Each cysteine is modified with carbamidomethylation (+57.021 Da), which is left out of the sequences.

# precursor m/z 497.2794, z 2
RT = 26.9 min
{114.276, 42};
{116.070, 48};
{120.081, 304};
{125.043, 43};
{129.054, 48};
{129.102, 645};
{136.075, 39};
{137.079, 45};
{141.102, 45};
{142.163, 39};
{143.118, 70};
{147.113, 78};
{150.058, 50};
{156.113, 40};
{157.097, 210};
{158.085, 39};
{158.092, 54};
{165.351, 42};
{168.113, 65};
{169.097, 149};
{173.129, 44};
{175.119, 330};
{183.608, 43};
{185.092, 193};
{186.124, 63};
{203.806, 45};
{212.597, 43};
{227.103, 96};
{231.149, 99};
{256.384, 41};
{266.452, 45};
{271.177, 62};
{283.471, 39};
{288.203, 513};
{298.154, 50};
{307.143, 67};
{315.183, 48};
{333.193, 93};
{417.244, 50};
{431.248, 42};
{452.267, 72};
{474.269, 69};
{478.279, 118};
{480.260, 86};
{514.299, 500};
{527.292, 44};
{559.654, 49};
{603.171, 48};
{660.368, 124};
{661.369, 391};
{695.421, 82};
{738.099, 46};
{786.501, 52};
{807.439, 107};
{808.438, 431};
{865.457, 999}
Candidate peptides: {"KGFFPEIR": "99%"}
Modified residues: none
Elemental formula: C48H72N12O11
Calculated monoisotopic mass: 992.5444 Da
Error: -0.1 ppm
Intensity explained: 59%
Bonds covered: 7 of 7
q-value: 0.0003
Residues the ladder does not order: none
Peaks accounted for: y7 (865.457), y2 (288.203), y4 (514.299), y6 (808.438), y5 (661.369), y1 (175.119), F immonium (120.081), b2-NH3 (169.097), internal PE (227.103), b3 (333.193), b4 (480.260), a4 (452.267), b2-H2O (168.113), b2 (186.124), y2-NH3 (271.177), y1-NH3 (158.092), y3 (417.244), b3-H2O (315.183)

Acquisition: Proteins were cut into peptides with trypsin. The peptides were measured on Q Exactive.